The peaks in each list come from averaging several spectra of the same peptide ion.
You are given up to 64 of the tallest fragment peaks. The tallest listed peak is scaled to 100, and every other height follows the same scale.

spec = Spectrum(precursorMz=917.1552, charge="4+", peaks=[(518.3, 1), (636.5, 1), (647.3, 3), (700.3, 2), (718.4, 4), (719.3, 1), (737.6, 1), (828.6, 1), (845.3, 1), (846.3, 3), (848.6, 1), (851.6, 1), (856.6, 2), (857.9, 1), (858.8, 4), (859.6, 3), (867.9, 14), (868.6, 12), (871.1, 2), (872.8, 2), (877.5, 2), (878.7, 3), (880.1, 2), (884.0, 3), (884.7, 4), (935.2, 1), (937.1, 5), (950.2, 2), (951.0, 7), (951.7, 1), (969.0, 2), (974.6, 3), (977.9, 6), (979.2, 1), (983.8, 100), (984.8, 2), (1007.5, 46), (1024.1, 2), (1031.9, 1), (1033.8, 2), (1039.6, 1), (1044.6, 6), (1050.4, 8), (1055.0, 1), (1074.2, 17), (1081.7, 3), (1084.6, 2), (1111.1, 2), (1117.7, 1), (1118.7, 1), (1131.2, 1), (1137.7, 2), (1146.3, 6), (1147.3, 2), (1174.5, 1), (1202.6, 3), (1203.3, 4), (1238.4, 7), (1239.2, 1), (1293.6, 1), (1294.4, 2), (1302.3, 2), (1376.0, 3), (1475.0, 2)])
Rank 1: ADMEAEAPTFQALEDFSAELIDSGHHAS(ph)PEIEK (0.80); alternatively ADMEAEAPTFQALEDFSAELIDS(ph)GHHASPEIEK (0.15)
Fragment matches (top candidate):
y26+++ 983.8
y27+++ 1007.5
y29+++ 1074.2
y23+++ 868.6
y28+++ or b29+++ 1050.4
y22++ 1238.4
y20++ 1146.3
b7 718.4
y21++ 1202.6
b16++ 884.0
y19++ 1081.7
b6 647.3
y26++ 1475.0
y23++ 1302.3
b7-H2O 700.3
b7 isotope 719.3

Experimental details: The sample was prepared from Plasmodium falciparum. The peptide ions were fragmented by CID. Fragment masses are of low resolution, good to about 0.5 m/z.